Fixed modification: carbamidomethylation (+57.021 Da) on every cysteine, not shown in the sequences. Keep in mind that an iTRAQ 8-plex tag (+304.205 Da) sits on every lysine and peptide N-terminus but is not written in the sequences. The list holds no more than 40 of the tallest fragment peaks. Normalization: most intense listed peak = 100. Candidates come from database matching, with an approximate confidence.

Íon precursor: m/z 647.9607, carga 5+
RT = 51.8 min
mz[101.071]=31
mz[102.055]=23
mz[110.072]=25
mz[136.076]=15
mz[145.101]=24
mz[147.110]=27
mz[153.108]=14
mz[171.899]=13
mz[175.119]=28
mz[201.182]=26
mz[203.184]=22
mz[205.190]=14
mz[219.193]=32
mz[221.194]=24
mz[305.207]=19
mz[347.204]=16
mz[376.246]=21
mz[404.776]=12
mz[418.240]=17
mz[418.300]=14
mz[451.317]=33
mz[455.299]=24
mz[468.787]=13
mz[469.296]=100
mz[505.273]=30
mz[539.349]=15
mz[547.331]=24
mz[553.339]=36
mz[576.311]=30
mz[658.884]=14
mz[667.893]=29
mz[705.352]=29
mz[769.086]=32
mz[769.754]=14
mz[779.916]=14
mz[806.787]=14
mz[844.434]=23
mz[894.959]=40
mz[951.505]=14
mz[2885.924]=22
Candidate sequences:
1. AKEPATQITEEVRDQLLEASAATR | 99%
Mass error: +0.1 ppm
Matched intensity: 57%
Bonds covered: 16 of 23
Protein: Inositol 1,4,5-trisphosphate receptor (ITPR1, A0A452F520)
Location: 1882-1905
Protein's organism: Capra hircus
Order not fixed by the main ion series: P4-A5, T6-Q7, E11-Q15, A22-T23
Explained peaks: y1 at 175.119; y3 at 347.204; y4 at 418.240; y5 at 505.273; y6 at 576.311; y7 at 705.352; y14^2 at 779.916; y15^2 at 844.434; y16^2 at 894.959; y17^2 at 951.505; b1 at 376.246; b2^2 at 404.776; b3^2 at 469.296; b5^2 at 553.339; b7^2 at 667.893; b15^3 at 769.086; b16^3 at 806.787; b7-18^2 at 658.884; imm(Q) at 101.071; imm(E) at 102.055

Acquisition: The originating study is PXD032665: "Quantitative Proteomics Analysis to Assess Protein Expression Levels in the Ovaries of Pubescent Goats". Origin (species): Capra hircus. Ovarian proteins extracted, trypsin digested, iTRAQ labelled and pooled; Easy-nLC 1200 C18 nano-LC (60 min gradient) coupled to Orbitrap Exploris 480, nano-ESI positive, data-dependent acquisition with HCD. Sample details: strain: Anhui white goat; material: ovary; itraq mix: prepubertal and pubertal ovaries. The proteins underwent trypsin digestion.